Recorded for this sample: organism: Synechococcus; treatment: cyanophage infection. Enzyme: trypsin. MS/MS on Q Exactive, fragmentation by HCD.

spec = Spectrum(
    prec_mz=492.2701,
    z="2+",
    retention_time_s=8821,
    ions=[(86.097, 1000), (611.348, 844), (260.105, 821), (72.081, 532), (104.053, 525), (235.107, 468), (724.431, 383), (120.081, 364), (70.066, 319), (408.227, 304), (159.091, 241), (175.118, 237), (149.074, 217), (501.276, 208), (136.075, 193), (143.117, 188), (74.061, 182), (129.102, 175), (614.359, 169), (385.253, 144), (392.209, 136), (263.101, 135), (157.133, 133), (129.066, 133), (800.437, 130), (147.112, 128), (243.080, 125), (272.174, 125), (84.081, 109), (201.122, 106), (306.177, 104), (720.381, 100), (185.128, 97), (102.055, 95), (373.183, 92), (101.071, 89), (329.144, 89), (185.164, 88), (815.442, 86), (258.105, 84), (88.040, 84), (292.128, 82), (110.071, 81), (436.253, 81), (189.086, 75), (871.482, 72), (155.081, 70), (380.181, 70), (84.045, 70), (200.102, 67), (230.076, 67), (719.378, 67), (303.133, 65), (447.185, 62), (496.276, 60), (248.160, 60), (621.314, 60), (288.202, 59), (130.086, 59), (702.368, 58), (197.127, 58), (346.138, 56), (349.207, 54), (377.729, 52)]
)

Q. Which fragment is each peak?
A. {"175.118": "y1", "288.202": "y2", "385.253": "y3", "611.348": "y5", "306.177": "y5++", "724.431": "y6", "260.105": "b2", "243.080": "b2-NH3", "70.066": "P immonium", "84.045": "E-H2O immonium", "86.097": "L/I immonium", "101.071": "Q immonium", "102.055": "E immonium", "104.053": "M immonium"}

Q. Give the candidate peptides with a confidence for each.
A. MQLPEPLR
Conf.: 0.99
Next best: nothing close